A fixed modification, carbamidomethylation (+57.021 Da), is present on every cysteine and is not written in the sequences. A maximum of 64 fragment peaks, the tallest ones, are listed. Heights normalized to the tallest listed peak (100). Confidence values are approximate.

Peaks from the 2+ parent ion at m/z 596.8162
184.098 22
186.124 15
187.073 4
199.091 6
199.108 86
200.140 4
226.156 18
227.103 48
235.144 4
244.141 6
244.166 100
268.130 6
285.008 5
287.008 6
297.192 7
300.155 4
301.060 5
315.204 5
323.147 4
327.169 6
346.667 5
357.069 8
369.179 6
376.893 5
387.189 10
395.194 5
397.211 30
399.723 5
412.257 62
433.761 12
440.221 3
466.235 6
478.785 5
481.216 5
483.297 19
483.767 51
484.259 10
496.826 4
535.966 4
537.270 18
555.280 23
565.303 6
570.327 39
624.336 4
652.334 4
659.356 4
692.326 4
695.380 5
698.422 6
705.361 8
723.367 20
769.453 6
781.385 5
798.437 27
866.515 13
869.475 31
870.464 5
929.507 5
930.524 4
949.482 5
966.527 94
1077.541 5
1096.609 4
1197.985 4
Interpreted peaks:
  244.166 y2
  966.527 y9
  199.108 a2
  412.257 y4
  483.767 y9 2+
  227.103 b2
  570.327 y6
  869.475 y8
  397.211 internal PAK[+100.0160]
  798.437 y7
  555.280 internal PAK[+100.0160]SA
  483.297 y5
  226.156 y2-H2O
  387.189 internal AK[+100.0160]S
  297.192 y3-H2O
  369.179 internal AK[+100.0160]S-H2O
  466.235 b9-H2O 2+
  327.169 internal SAPA
  399.723 y7 2+
  315.204 y3
  395.194 b4
  346.667 b6-H2O 2+
  652.334 internal PAK[+100.0160]SAP
  300.155 internal AK[+100.0160]
  692.326 b6-H2O
Match: PEPAK[+100.0160]SAPAPK
Conf.: high, 90%
Formula: C53H85N13O18
Backbone bonds with an ion: 8 of 10
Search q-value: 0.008

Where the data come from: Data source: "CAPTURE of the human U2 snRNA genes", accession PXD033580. Taxonomy: Homo sapiens. Recorded for this sample: strain: HEK293 stably expressing dCas9BAP and BirA; material: crosslinked chromatin; treatment: DSE guide RNA (G3); time: 24 h after guide transfection; extract: streptavidin pull-down of biotinylated dCas9. The digestion used trypsin. Instrument: Q Exactive, HCD.